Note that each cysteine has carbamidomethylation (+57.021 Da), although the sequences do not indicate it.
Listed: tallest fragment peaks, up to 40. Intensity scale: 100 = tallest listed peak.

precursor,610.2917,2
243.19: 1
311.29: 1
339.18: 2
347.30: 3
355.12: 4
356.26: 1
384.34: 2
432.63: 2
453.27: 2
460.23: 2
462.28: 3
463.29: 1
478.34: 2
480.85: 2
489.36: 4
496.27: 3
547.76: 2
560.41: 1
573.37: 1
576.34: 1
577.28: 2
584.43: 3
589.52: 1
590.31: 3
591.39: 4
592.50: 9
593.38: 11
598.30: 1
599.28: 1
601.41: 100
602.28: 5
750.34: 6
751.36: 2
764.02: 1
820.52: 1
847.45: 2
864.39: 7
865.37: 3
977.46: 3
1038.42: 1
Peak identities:
601.41 → p-H2O^2
864.39 → y7
750.34 → y6
489.36 → y8^2
462.28 → y4
590.31 → y5
347.30 → y3
977.46 → y8
865.37 → y7+i
751.36 → y6+i
339.18 → b3-NH3
463.29 → y4+i
Best match: QNLNCQDSLK
Estimated confidence: very strong, 99%
Calculated mass: 1218.5663 Da | Error: +2.1 ppm | Bond coverage: 6 of 9 | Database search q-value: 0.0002 | Precursor neutral mass: 1218.569 Da

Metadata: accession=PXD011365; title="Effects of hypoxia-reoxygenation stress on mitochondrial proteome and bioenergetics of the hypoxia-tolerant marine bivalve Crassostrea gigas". The sample derives from Magallana gigas. The sample: material: gill mitochondria; extract: phosphoprotein-enriched mitochondrial proteins. Proteins were subjected to digestion with trypsin. The fragment scans are low resolution (about ±0.5 m/z).